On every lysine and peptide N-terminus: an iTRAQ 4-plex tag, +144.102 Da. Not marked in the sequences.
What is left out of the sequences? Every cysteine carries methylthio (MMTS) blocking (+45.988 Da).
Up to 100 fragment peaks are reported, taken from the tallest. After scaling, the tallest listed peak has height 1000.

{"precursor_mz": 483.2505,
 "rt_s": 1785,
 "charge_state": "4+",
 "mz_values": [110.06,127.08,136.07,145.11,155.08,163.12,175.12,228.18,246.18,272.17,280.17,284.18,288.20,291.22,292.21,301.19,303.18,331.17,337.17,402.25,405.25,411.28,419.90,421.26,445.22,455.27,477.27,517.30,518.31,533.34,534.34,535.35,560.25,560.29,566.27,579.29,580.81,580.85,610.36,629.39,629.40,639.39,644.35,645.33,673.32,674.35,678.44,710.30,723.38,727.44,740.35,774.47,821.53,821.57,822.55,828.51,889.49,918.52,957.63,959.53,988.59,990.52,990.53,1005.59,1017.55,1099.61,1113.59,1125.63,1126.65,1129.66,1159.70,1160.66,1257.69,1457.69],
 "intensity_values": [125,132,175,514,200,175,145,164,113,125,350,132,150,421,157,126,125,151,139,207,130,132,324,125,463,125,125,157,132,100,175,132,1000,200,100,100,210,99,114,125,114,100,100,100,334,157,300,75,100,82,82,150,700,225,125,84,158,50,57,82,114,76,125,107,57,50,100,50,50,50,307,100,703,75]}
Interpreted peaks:
  175.12 y1
  272.17 y2
  774.47 y5
  889.49 y6
  990.53 y7
  1160.66 y9
  1257.69 y10
  419.90 y10(3+)
  331.17 b2
  445.22 b3
  560.25 b4
  673.32 b5
  303.18 a2
  145.11 tag ion
Putative peptide: GENDLPGLTDTEKPR
Confidence: strong, 90%
Modified residues: only the fixed ones; Elemental formula: C76[13C]6H136N22[15N]2O29; Cleavages seen: 10 of 14; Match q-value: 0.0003; Neutral mass: 1928.973 Da; Stretches of unproven order: G1-E2, G7-L8, T11-K13

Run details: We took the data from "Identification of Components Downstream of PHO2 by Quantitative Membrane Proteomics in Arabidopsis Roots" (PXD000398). The sample derives from Arabidopsis thaliana. The sample: material: root; fraction: SCX fraction 48. The sample was digested using trypsin. Mass spectrometer used: TripleTOF 5600.